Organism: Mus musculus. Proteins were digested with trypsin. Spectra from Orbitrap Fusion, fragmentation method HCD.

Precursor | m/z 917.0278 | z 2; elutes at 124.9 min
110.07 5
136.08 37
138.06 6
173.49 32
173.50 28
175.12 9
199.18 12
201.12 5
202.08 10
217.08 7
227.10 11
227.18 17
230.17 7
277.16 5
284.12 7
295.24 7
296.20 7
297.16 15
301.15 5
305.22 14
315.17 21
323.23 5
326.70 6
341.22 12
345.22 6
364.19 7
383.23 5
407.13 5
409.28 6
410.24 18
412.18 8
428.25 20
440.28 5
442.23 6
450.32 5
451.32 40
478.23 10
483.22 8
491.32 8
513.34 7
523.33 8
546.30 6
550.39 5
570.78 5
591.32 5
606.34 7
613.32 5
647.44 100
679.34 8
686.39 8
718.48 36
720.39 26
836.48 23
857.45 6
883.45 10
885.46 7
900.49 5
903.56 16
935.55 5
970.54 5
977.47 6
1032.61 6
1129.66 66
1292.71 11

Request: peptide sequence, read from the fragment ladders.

Taking the precursor at m/z 917.0278 with its charge of 2+, we get a neutral mass of 1832.041 Da.

We read the y series from the C-terminus, starting from water plus a proton (19.018):
y1 451.32: +432.30 = K(+304.21)
y2 550.39: +99.07 = V
y3 647.44: +97.05 = P
y4 718.48: +71.04 = A
y6 903.56: +185.08 = a gap, perhaps A + N, or G + Q
y7 1032.61: +129.05 = E
y8 1129.66: +97.05 = P
y9 1292.71: +163.05 = Y
Remaining mass between the last y ion and MH+: 540.34 = a stretch that the mass alone does not identify

Start at 1.007 (a proton) and follow the b series from the N-terminus:
b2 227.18: +226.17 = possibly L/I + L/I
b3 341.22: +114.04 = N
b4 428.25: +87.03 = S

The complement of y 1292.71 lies 113.10 from b 428.25: L/I

Together the steps give {226.17}NSLYPE{185.08}APVK(tmtpro), with each open stretch written as its mass. Leu and Ile weigh the same, so both are written L.

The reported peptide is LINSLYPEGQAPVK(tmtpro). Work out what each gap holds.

The gap of 226.17 is LI, calculated 226.168.
The gap of 185.08 is GQ, calculated 185.080.
Calculated mass 1832.037 Da; observed 1832.041 Da.

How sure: confident
Ion assignments:
mz,ion
136.08,Imm-Y
199.18,a2
201.12,internal SL
202.08,internal NS
227.10,internal PE
227.18,b2
277.16,internal LY
284.12,internal PEG
297.16,internal QAP
305.22,tag ion
315.17,internal INS
341.22,b3
364.19,internal SLY
410.24,b4-18
412.18,internal PEGQ
428.25,b4
451.32,y1
478.23,internal NSLY
483.22,internal PEGQA
523.33,b5-18
550.39,y2
647.44,y3
686.39,b6-18
718.48,y4
903.56,y6
1032.61,y7
1129.66,y8
1292.71,y9